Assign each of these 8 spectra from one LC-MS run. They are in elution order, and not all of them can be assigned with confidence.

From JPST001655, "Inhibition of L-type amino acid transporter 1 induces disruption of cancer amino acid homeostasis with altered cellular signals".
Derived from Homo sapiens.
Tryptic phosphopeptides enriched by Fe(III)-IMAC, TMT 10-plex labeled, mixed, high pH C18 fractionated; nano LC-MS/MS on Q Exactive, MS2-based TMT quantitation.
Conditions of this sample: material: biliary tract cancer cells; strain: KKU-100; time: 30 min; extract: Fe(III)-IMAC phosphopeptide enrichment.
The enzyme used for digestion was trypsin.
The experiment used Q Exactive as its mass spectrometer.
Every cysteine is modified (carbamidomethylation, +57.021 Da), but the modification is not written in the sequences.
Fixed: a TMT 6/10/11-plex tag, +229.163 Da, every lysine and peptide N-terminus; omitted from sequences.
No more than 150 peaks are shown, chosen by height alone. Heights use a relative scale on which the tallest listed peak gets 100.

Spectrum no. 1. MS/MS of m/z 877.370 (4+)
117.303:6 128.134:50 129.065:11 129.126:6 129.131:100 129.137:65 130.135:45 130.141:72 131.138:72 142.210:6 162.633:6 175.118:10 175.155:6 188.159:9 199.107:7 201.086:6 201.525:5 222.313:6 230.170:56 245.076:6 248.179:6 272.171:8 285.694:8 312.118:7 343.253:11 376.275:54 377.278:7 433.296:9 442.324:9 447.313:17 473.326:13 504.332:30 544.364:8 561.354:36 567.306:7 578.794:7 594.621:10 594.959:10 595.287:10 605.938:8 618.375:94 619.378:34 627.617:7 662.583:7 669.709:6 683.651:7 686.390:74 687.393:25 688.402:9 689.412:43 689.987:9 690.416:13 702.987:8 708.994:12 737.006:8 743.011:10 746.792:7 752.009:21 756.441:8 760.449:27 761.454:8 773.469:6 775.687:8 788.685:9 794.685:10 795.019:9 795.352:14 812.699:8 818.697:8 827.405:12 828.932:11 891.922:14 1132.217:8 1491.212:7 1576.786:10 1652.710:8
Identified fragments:
mz,ion
129.131,tag reporter
618.375,y5
686.390,b4
130.141,tag reporter
131.138,tag reporter
129.137,tag reporter
230.170,whole tag
376.275,y1
128.134,tag reporter
130.135,tag reporter
689.412,y6
561.354,y4
619.378,y5 13C
504.332,y3
760.449,y7
687.393,b4 13C
447.313,y2
690.416,y6 13C
129.065,int(AG)
343.253,b1
442.324,b2
688.402,b4 13C2
761.454,y7 13C
377.278,y1 13C
201.086,int(EA)
129.126,tag reporter
245.076,int(ED)
Shortlist:
1. LVEDERS(ph)DREETES(ph)S(ph)EGEEAAAGGGAK (prob. 0.20)
2. LVEDERS(ph)DREET(ph)ES(ph)SEGEEAAAGGGAK (prob. 0.20)
3. LVEDERS(ph)DREET(ph)ESS(ph)EGEEAAAGGGAK (prob. 0.20)
4. LVEDERSDREET(ph)ES(ph)S(ph)EGEEAAAGGGAK (prob. 0.15)
Localization is not certain.
Precursor neutral mass: 3505.451 Da

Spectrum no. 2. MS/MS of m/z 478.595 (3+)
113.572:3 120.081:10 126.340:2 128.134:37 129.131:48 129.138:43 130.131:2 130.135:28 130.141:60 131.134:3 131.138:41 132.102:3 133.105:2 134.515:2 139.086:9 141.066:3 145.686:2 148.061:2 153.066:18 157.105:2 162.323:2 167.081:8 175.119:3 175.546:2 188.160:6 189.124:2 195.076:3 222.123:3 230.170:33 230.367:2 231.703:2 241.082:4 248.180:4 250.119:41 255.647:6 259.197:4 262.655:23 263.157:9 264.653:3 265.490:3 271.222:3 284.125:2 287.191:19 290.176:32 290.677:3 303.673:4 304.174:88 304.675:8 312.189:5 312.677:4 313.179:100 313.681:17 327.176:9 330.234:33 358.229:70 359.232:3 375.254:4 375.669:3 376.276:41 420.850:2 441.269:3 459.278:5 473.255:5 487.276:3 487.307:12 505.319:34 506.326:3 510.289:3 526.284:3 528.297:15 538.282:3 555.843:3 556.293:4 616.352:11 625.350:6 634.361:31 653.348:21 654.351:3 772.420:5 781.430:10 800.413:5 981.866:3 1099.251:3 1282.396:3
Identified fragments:
mz,ion
358.229,b2
130.141,tag reporter
129.131,tag reporter
129.138,tag reporter
131.138,tag reporter
376.276,y1
128.134,tag reporter
505.319,y2
230.170,whole tag
330.234,a2
634.361,y3
130.135,tag reporter
653.348,b5
287.191,b1
528.297,a4
487.307,y2-H2O
616.352,y3-H2O
120.081,Imm-F
781.430,y4
625.350,a5
772.420,a6
800.413,b6
459.278,a3
556.293,b4
259.197,a1
506.326,y2 13C
654.351,b5 13C
487.276,b3
359.232,b2 13C
538.282,b4-H2O
131.134,tag reporter
130.131,tag reporter
Shortlist:
1. GAES(-h2o)PFEEK (prob. 0.90)
Explained intensity: 57%; Protein's organism: Homo sapiens; Precursor neutral mass: 1432.763 Da

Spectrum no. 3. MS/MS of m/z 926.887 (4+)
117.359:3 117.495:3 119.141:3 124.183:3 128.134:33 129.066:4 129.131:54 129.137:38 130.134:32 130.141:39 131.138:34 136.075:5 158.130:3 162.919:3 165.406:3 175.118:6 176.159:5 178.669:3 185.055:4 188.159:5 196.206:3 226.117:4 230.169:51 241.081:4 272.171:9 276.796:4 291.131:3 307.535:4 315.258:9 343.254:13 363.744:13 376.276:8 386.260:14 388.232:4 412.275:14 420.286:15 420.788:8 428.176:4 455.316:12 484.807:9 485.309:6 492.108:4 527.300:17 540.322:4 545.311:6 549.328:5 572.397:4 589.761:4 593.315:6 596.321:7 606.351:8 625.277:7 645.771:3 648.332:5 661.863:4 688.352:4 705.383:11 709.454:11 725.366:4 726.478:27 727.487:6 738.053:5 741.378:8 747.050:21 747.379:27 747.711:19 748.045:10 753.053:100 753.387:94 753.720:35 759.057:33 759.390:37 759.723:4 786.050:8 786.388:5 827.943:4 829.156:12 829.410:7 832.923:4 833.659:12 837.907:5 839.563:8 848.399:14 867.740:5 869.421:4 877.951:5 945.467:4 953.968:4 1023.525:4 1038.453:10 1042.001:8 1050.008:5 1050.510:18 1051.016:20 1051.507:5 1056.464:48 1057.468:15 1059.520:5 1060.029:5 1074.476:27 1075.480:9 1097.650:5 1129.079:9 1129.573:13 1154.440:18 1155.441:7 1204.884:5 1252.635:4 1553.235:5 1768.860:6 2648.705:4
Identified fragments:
mz,ion
129.131,tag reporter
230.169,whole tag
130.141,tag reporter
129.137,tag reporter
131.138,tag reporter
128.134,tag reporter
130.134,tag reporter
726.478,y4
1154.440,b8-H3PO4
527.300,b3-H3PO4
420.286,y5++
412.275,b2-H3PO4
363.744,y4++
343.254,b1
705.383,y10-H3PO4++
709.454,y4-NH3
484.807,y6++
315.258,a1
272.171,y2
839.563,y5
606.351,y8++
420.788,y5++ 13C
1155.441,b8-H3PO4 13C
625.277,b3
175.118,y1
485.309,y6++ 13C
593.315,int(PPRNQ)
727.487,y4 13C
549.328,y7++
1097.650,y7
540.322,y7-H2O++
661.863,y9-H2O++
Shortlist:
1. IS(ph)DS(ph)ESEDPPRNQAS(ph)DS(ph)ENEELPKPR (prob. 0.50)
2. IS(ph)DSES(ph)EDPPRNQAS(ph)DS(ph)ENEELPKPR (prob. 0.30)
Localization is not certain.
Protein's organism: Homo sapiens; Precursor neutral mass: 3703.519 Da

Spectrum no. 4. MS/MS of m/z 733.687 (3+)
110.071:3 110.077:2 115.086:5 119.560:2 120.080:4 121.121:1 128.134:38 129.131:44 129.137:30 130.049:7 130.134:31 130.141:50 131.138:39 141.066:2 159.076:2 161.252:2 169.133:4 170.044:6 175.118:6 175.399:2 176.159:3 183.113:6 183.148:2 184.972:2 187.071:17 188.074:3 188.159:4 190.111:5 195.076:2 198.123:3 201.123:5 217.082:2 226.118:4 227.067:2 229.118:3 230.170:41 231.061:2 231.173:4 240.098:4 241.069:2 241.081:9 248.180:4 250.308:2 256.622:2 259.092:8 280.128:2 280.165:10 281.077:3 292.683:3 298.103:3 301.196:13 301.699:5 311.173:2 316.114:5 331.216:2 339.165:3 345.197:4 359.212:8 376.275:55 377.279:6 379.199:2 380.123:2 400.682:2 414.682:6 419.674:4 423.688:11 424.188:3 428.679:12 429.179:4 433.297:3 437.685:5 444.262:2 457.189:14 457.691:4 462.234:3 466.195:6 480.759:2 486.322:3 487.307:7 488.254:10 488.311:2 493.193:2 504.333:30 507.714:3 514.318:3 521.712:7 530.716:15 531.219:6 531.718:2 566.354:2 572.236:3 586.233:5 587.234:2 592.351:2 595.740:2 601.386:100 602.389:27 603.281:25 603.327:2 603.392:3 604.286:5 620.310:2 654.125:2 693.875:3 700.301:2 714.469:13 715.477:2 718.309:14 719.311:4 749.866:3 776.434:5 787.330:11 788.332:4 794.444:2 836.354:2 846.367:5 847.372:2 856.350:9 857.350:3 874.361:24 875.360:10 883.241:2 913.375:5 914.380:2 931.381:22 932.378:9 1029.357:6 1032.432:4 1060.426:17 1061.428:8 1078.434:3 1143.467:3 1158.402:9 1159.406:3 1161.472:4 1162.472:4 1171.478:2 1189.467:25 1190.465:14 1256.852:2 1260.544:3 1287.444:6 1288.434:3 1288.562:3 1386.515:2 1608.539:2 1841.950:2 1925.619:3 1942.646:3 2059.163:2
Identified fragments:
mz,ion
601.386,y3
376.275,y1
130.141,tag reporter
129.131,tag reporter
230.170,whole tag
131.138,tag reporter
128.134,tag reporter
130.134,tag reporter
129.137,tag reporter
504.333,y2
602.389,y3 13C
1189.467,b9-H3PO4
603.281,b3
874.361,b6-H3PO4
931.381,b7-H3PO4
1060.426,b8-H3PO4
187.071,int(GE)
718.309,b4
1190.465,b9-H3PO4 13C
301.196,y3++
714.469,y4
787.330,b5-H3PO4
875.360,b6-H3PO4 13C
488.254,b2
932.378,b7-H3PO4 13C
1158.402,b8
241.081,int(EE-H2O)
359.212,b1
259.092,int(EE)
1061.428,b8-H3PO4 13C
487.307,y2-NH3
377.279,y1 13C
1029.357,b7
1287.444,b9
316.114,int(GEE)
604.286,b3 13C
201.123,int(EV-CO)
301.699,y3++ 13C
231.173,whole tag 13C
719.311,b4 13C
226.118,int(PQ)
788.332,b5-H3PO4 13C
229.118,int(EV)
1159.406,b8 13C
298.103,int(GEE-H2O)
603.392,y3 13C2
486.322,y2-H2O
292.683,y3-NH3++
188.074,int(GE) 13C
198.123,int(PQ-CO)
231.061,int(DD)
1386.515,b10
700.301,b4-H2O
159.076,int(GE-CO)
715.477,y4 13C
331.216,a1
488.311,y2-NH3 13C
Shortlist:
1. EEDDS(ph)SGEEVVIPQK (prob. 0.80)
2. EEDDSS(ph)GEEVVIPQK (prob. 0.20)
Localization is not certain.
Protein's organism: Homo sapiens; Precursor neutral mass: 2198.039 Da

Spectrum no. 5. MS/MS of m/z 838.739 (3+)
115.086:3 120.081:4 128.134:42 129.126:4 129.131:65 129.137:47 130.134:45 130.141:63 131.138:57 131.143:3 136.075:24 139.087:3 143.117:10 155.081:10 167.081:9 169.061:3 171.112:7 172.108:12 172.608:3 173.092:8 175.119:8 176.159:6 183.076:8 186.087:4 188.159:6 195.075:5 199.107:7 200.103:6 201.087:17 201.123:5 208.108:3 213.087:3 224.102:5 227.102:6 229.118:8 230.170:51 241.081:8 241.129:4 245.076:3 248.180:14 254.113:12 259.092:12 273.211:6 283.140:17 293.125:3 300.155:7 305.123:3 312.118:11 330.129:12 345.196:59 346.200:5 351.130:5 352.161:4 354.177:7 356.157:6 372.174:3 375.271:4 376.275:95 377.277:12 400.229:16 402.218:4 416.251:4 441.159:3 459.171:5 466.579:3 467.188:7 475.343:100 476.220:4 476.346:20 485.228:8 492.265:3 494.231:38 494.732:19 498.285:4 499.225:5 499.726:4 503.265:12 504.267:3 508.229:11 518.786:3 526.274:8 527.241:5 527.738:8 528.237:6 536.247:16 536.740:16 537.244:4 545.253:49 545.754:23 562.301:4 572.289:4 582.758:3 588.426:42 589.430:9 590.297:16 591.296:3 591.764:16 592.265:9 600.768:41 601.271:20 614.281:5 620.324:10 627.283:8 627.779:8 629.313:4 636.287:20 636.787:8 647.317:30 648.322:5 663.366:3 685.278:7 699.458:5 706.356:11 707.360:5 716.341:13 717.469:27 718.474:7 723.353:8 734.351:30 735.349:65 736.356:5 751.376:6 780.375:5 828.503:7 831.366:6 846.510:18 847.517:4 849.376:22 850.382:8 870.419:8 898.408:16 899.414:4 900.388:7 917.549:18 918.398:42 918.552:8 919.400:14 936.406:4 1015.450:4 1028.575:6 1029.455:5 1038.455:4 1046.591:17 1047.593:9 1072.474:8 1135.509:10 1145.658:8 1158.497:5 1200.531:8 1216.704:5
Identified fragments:
mz,ion
475.343,y2
376.275,y1
129.131,tag reporter
130.141,tag reporter
345.196,b1
131.138,tag reporter
230.170,whole tag
129.137,tag reporter
130.134,tag reporter
918.398,b8-H3PO4
128.134,tag reporter
588.426,y3
717.469,y4
476.346,y2 13C
846.510,y5
917.549,y6
283.140,int(PGQ)
1046.591,y7
919.400,b8-H3PO4 13C
716.341,b6-H3PO4
377.277,y1 13C
330.129,int(EAE)
312.118,int(EAE-H2O)
1047.593,y7 13C
589.430,y3 13C
918.552,y6 13C
1145.658,y8
1200.531,b11-H3PO4
1072.474,b10-H3PO4
828.503,y5-H2O
354.177,int(PGQA)
300.155,int(AVE)
718.474,y4 13C
831.366,b7-H3PO4
1028.575,y7-H2O
459.171,int(EAEE)
1216.704,y9
699.458,y4-H2O
346.200,b1 13C
629.313,b5-H3PO4
847.517,y5 13C
402.218,b2
129.126,tag reporter
572.289,b4-H3PO4
1015.450,b9-H3PO4
131.143,tag reporter
372.174,int(EEI)
Shortlist:
1. N(deam)GT(ph)SGSDSPGQAVEAEEIVK (prob. 0.90)
Explained intensity: 51%; Protein's organism: Homo sapiens; Precursor neutral mass: 2513.195 Da

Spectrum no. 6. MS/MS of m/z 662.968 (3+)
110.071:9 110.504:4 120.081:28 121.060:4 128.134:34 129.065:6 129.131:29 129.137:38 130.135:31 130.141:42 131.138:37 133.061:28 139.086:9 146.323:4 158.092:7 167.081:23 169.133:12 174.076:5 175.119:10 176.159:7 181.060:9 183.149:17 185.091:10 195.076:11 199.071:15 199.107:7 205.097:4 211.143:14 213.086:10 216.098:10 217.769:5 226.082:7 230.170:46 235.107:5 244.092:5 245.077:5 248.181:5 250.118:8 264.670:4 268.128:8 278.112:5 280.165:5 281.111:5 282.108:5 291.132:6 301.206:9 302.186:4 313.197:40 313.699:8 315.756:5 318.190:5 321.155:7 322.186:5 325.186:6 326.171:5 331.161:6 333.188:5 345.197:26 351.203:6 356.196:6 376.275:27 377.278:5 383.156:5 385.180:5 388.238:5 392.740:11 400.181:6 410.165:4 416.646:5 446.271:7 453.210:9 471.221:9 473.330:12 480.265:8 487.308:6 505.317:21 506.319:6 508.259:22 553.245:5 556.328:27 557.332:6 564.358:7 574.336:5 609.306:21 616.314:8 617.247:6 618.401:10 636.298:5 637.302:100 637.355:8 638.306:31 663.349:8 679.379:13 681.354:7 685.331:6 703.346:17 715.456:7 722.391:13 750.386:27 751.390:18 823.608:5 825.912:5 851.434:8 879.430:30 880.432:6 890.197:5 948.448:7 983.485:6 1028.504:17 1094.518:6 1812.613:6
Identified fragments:
mz,ion
637.302,b3
230.170,whole tag
130.141,tag reporter
129.137,tag reporter
131.138,tag reporter
128.134,tag reporter
638.306,b3 13C
130.135,tag reporter
879.430,b5
129.131,tag reporter
133.061,y1
750.386,b4
345.197,b1
508.259,b2
609.306,a3
751.390,b4 13C
722.391,a4
216.098,y2-H2O
471.221,y5-H3PO4
851.434,a5
480.265,a2
948.448,b6-H2O
681.354,y7-H3PO4
331.161,y3
880.432,b5 13C
325.186,int(NPL)
1094.518,b7
400.181,y4-H3PO4
Shortlist:
1. DYEIESQNPLAS(ph)PTN (prob. 0.95)
Explained intensity: 48%; Protein's organism: Homo sapiens; Precursor neutral mass: 1985.882 Da

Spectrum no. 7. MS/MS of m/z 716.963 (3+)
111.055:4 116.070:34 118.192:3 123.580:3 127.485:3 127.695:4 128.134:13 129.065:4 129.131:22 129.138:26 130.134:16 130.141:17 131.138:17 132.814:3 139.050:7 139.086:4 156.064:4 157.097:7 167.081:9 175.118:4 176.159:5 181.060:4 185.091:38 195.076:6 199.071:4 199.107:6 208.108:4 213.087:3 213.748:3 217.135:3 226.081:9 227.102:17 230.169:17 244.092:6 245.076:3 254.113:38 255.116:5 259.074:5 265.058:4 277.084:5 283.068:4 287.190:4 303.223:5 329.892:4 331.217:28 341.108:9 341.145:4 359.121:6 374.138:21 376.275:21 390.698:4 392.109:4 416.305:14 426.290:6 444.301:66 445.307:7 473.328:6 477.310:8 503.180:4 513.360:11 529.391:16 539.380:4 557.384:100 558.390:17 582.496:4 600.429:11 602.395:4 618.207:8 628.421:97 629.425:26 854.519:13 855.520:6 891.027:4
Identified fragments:
mz,ion
557.384,b3
628.421,b4
444.301,b2
185.091,y2-H3PO4
116.070,y1
331.217,b1
629.425,b4 13C
129.138,tag reporter
129.131,tag reporter
374.138,int(PEM(ox))
227.102,int(PE)
558.390,b3 13C
130.141,tag reporter
131.138,tag reporter
230.169,whole tag
130.134,tag reporter
529.391,a3
416.305,a2
128.134,tag reporter
854.519,b6
600.429,a4
226.081,int(NE-H2O)
341.108,int(EDN-H2O)
618.207,int(PEM(ox)ED)
445.307,b2 13C
199.107,int(PE-CO)
855.520,b6 13C
426.290,b2-H2O
359.121,int(EDN)
244.092,int(NE)
303.223,a1
259.074,int(EM(ox)-H2O)
277.084,int(EM(ox))
283.068,y2
265.058,y2-H2O
392.109,int(M(ox)ED)
503.180,int(PEM(ox)E)
245.076,int(ED)
Shortlist:
1. TLLAPEM(ox)EDNEMSCS(ph)P (prob. 0.55)
2. TLLAPEMEDNEM(ox)SCS(ph)P (prob. 0.35)
Localization is not certain.
Protein's organism: Homo sapiens; Precursor neutral mass: 2147.867 Da

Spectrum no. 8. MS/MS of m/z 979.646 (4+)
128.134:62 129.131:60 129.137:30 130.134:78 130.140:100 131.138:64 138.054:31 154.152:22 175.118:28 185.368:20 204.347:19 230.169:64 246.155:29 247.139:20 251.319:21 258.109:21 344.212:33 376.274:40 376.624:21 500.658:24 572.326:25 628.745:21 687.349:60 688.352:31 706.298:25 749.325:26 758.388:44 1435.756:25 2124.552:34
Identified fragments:
mz,ion
130.140,tag reporter
130.134,tag reporter
131.138,tag reporter
230.169,whole tag
128.134,tag reporter
129.131,tag reporter
687.349,b4
758.388,b5
344.212,b1
688.352,b4 13C
129.137,tag reporter
246.155,y2
175.118,y1
572.326,b3
706.298,y6
Shortlist:
1. NIDDAS(ph)QMDLFHRDS(ph)DDDQTEEQLDESEAR with an M+2 precursor (prob. 0.30)
2. NIDDAS(ph)QMDLFHRDSDDDQT(ph)EEQLDESEAR with an M+2 precursor (prob. 0.15)
3. NIDDASQMDLFHRDS(ph)DDDQT(ph)EEQLDESEAR with an M+2 precursor (prob. 0.05)
Localization is not certain.
Precursor neutral mass: 3914.555 Da (M+2 peak)